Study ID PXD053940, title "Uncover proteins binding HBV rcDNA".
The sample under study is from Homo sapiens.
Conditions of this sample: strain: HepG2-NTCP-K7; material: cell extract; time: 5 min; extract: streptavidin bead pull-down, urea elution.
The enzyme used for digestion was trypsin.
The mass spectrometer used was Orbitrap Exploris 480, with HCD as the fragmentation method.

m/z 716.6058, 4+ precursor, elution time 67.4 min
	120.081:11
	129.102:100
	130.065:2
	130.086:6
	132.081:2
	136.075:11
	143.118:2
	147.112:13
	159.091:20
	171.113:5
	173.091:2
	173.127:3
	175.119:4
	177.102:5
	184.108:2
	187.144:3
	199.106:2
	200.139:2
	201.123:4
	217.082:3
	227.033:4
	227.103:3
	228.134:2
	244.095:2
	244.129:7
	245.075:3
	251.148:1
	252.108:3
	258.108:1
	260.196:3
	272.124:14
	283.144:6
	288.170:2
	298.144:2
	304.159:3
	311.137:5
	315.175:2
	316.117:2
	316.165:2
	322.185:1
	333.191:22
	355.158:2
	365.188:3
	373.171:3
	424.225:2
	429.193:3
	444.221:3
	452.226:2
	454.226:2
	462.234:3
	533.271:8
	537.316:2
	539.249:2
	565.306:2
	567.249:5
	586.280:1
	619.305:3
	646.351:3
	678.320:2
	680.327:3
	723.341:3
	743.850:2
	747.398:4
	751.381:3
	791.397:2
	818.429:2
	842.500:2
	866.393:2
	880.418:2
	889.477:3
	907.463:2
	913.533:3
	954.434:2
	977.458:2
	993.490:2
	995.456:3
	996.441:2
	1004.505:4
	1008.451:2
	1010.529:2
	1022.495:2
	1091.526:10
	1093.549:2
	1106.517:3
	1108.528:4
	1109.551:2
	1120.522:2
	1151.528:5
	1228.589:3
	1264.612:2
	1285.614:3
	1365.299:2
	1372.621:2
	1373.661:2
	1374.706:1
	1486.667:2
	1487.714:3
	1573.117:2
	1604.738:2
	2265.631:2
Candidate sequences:
* [Carbamidomethyl]-VDTVNHLADELINSGHSDAATIAEWK [0.40]
* something else [0.60]
Measured neutral mass: 2862.394 Da
Interpreted peaks: a1 129.102, y1-NH3 130.086, y1 147.112, imm W 159.091, int(AT) 173.091, int(TV-CO) 173.127, int(IN-CO) 200.139, int(TV) 201.123, int(DT) 217.082, int(IN) 228.134, a2 244.129, int(DE) 245.075, int(HL) 251.148, int(NH) 252.108, int(DAA) 258.108, b2 272.124, y2-NH3 316.165, int(HLA) 322.185, y2 333.191, b3-H2O 355.158, b3 373.171, y3-H2O 444.221, int(TVNH) 452.226, b4-H2O 454.226, y3 462.234, y4 533.271, b5 586.280, y5 646.351, y13-NH3²⁺ 678.320, b6 723.341, y14²⁺ 743.850, y6 747.398, y15-H2O²⁺ 791.397, y7 818.429, y8 889.477, b8 907.463, y9 1004.505, b9 1022.495, y10 1091.526, b10 1151.528, y11 1228.589, b11 1264.612, y12 1285.614, y14 1486.667